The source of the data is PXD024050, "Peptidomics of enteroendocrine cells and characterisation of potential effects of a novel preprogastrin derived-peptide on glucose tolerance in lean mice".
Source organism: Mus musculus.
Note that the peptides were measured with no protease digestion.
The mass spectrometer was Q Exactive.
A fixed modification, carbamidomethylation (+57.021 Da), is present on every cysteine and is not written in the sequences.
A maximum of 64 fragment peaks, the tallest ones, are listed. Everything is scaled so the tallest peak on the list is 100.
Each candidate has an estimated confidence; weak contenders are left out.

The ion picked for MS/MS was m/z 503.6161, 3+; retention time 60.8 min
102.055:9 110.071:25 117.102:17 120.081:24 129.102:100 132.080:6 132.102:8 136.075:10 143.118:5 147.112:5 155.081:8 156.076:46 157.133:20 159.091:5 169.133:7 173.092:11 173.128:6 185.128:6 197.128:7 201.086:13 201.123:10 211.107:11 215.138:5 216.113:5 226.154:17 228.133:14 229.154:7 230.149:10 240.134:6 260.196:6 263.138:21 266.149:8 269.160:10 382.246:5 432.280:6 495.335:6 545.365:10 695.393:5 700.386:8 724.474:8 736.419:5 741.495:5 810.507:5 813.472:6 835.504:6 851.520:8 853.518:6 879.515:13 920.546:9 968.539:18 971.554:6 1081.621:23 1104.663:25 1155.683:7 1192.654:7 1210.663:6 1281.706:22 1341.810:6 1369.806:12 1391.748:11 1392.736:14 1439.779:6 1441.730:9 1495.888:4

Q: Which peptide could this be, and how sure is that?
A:
#1 VQAELDETKIILH, 0.99

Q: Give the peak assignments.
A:
- 156.076: y1
- 269.160: y2
- 382.246: y3
- 495.335: y4
- 724.474: y6
- 853.518: y7
- 968.539: y8
- 1081.621: y9
- 1210.663: y10
- 1281.706: y11
- 228.133: b2
- 835.504: y7-18
- 1192.654: y10-18
- 1391.748: y12-18
- 1392.736: y12-17
- 211.107: b2-17
- 102.055: immonium E
- 110.071: immonium H